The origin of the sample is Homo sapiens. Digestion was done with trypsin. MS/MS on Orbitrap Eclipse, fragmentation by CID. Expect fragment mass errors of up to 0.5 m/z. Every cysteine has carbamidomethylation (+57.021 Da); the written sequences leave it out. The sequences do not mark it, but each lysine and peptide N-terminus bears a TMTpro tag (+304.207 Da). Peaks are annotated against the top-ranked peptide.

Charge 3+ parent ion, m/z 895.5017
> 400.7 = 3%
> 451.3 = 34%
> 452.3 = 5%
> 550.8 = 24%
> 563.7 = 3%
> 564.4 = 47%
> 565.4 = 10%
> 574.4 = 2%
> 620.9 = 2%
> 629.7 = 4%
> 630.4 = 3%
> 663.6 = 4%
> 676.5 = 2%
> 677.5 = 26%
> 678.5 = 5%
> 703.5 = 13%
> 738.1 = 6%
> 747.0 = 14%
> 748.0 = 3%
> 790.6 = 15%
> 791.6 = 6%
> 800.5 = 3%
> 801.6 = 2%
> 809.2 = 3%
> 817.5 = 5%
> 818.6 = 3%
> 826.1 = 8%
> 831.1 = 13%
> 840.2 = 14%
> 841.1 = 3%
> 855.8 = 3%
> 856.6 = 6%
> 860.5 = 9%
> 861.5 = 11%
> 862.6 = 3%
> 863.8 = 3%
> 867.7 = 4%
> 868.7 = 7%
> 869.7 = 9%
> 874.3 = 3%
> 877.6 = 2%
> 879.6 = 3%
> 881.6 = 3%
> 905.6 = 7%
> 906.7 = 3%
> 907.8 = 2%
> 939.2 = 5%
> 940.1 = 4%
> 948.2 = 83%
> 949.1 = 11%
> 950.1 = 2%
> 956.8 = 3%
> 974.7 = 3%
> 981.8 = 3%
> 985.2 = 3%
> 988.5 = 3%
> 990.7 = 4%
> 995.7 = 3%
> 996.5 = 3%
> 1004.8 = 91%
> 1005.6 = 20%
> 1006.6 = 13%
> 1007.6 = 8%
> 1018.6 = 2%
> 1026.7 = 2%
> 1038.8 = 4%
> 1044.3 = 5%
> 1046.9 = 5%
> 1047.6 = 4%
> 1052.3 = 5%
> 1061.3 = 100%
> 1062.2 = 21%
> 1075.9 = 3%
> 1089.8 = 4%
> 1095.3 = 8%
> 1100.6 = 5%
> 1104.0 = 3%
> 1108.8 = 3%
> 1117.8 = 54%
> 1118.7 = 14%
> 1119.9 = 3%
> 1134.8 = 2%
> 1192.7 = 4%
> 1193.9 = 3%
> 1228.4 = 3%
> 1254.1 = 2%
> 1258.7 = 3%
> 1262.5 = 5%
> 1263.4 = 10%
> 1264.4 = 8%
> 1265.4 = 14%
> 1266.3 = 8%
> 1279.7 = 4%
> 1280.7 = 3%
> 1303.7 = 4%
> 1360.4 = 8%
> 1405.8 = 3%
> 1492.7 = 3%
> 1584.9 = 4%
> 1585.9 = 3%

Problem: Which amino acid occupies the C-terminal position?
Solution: The residue is lysine (K).

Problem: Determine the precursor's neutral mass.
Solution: M = (m/z − 1.00728) × 3 = 2683.483 Da.

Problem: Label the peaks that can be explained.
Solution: 451.3 y1, 564.4 y2, 677.5 y3, 790.6 y4, 905.6 y5, 1006.6 y6, 1192.7 y7, 1279.7 y8, 1584.9 y11, 574.4 b2, 800.5 b4, 1100.6 b7, 550.8 b7^2, 1258.7 b9, 1405.8 b10, 703.5 b10^2, 1492.7 b11, 747.0 b11^2, 840.2 b12^2, 948.2 b14^2, 1004.8 b15^2, 1061.3 b16^2, 1117.8 b17^2, 831.1 b12-18^2, 452.3 y1 isotope, 565.4 y2 isotope, 678.5 y3 isotope, 791.6 y4 isotope, 906.7 y5 isotope, 1280.7 y8 isotope, 1585.9 y11 isotope

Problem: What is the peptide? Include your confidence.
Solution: IRPEGQDSAFSWTDLLLK
P(correct): 0.99

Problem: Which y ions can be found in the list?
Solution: y1, y2, y3, y4, y5, y6, y7, y8 and y11.